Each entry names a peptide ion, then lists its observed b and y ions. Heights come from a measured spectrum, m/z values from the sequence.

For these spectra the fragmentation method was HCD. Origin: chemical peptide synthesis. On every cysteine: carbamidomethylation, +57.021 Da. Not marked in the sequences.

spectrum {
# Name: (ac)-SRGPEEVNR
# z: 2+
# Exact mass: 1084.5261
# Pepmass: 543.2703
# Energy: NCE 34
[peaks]
911.422   300 b8
800.390   830 y7
797.379   260 b7
743.368   390 y6
698.310   850 b6
646.315   160 y5
569.268   540 b5
517.273   470 y4
478.749   80 y8²⁺
440.225   30 b4
400.698   130 y7²⁺
388.230   540 y3
372.188   270 y6²⁺
349.659   40 b6²⁺
343.172   200 b3
289.162   180 y2
286.151   620 b2
285.138   50 b5²⁺
175.119   1000 y1
}

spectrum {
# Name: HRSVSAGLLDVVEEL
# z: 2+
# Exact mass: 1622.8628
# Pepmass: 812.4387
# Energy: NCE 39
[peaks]
1363.733   20 b13
1234.690   30 b12
1135.622   110 b11
1036.553   790 b10
921.526   60 b9
808.442   280 b8
695.358   270 b7
638.337   60 b6
617.849   20 b12²⁺
568.315   110 b11²⁺
567.300   30 b5
518.780   1000 b10²⁺
480.268   40 b4
461.267   140 b9²⁺
404.725   320 b8²⁺
381.199   10 b3
348.183   180 b7²⁺
294.167   50 b2
261.145   20 y2
132.102   110 y1
}

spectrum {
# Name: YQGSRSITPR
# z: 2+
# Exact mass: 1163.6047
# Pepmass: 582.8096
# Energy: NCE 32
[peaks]
990.500   151 b9
893.448   1000 b8
873.490   113 y8
792.400   208 b7
679.316   94 b6
592.284   132 b5
501.278   113 y9²⁺
486.303   132 y4
437.249   189 y8²⁺
292.129   717 b2
272.172   472 y2
175.119   566 y1
}

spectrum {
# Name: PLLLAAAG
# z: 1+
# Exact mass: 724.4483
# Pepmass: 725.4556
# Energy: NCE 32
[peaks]
650.424   80 b7
579.386   280 b6
515.319   20 y6
508.349   330 b5
437.312   350 b4
402.235   40 y5
324.228   1000 b3
218.114   20 y3
211.144   590 b2
147.076   20 y2
}

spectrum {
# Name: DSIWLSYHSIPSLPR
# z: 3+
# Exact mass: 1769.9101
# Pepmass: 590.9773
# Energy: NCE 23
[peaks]
1202.584   30 b10
1089.500   70 b9
784.933   140 y13²⁺
769.457   40 y7
728.391   1000 y12²⁺
682.425   20 y6
635.351   410 y11²⁺
615.314   40 b5
578.809   250 y10²⁺
569.341   670 y5
545.254   40 b9²⁺
535.293   30 y9²⁺
502.230   90 b4
501.738   10 b8²⁺
472.288   30 y4
453.761   30 y8²⁺
316.150   90 b3
285.174   260 y5²⁺
272.172   30 y2
203.066   70 b2
}

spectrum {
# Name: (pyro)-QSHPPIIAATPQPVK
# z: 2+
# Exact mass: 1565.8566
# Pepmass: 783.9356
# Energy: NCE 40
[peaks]
1231.741   70 y12
1224.637   70 b12
1134.688   100 y11
1037.635   40 y10
999.526   100 b10
924.551   130 y9
898.478   190 b9
827.441   240 b8
811.467   160 y8
756.404   250 b7
740.430   70 y7
728.420   70 y14²⁺
669.393   80 y6
643.320   330 b6
616.374   80 y12²⁺
568.345   410 y5
530.236   30 b5
471.293   20 y4
433.183   210 b4
414.224   50 b8²⁺
378.706   20 b7²⁺
343.234   1000 y3
336.130   970 b3
246.181   210 y2
147.113   400 y1
}

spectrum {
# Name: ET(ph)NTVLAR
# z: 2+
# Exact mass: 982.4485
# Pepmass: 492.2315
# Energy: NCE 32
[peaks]
673.399   200 y6
559.356   330 y5
458.309   550 y4
359.240   1000 y3
246.156   440 y2
175.119   220 y1
}